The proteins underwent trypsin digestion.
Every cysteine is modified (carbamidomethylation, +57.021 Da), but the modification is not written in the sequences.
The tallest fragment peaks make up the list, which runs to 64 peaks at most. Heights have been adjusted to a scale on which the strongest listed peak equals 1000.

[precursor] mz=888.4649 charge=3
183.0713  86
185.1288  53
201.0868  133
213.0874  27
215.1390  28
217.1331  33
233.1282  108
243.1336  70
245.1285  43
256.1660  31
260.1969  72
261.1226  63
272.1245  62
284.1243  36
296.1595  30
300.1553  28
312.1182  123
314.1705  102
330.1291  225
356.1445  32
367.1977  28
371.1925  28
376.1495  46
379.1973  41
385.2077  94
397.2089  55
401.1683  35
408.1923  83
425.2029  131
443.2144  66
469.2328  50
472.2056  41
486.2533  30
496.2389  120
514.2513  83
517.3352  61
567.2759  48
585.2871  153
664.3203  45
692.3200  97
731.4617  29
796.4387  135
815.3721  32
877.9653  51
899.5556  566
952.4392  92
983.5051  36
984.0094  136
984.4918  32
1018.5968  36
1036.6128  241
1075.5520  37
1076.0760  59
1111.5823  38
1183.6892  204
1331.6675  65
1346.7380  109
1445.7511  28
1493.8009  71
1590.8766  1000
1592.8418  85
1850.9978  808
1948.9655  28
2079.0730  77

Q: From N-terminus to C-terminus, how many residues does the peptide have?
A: 24 residues in total.

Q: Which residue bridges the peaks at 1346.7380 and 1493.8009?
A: The residue mass of phenylalanine (F) is 147.0684, which matches the gap of 147.0629.

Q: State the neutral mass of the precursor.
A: First m/z − 1.00728, then × 3: 2662.373 Da.

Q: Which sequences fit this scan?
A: EAELAAIDPYPFYFHPATISGILK
Posterior probability: 99%

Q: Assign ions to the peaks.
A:
1590.8766 → y14
1850.9978 → y16
899.5556 → y9
1036.6128 → y10
330.1291 → b3
1183.6892 → y11
585.2871 → b6
201.0868 → b2
425.2029 → b4-H2O
312.1182 → b3-H2O
496.2389 → b5-H2O
1346.7380 → y12
233.1282 → int. PY-CO
314.1705 → int. AEL
692.3200 → int. PFYFH
385.2077 → int. AELA
408.1923 → int. YPF
514.2513 → b5
2079.0730 → y18
260.1969 → y2
1493.8009 → y13
243.1336 → int. EL
443.2144 → b4
261.1226 → int. PY
517.3352 → y5
397.2089 → int. AIDP
185.1288 → int. LA
567.2759 → b6-H2O
376.1495 → int. DPY
245.1285 → int. PF
1075.5520 → y19^2
1018.5968 → y10-H2O
983.5051 → y17^2
217.1331 → int. PF-CO
815.3721 → int. PYPFYF
256.1660 → int. LAA
486.2533 → a5
296.1595 → int. AEL-H2O
731.4617 → y7
371.1925 → int. AAID
1948.9655 → y17-NH3
215.1390 → int. TI
300.1553 → int. AID
213.0874 → int. DP

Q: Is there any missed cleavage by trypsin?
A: None were missed.

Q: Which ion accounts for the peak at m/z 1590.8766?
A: The peak at m/z 1590.8766 comes from y14, that is, the last 14 residues (PFYFHPATISGILK), charge 1+.

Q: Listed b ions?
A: b2, b3, b4, b5 and b6.

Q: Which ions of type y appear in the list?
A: y2, y5, y7, y9, y10, y11, y12, y13, y14, y16, y17, y18 and y19.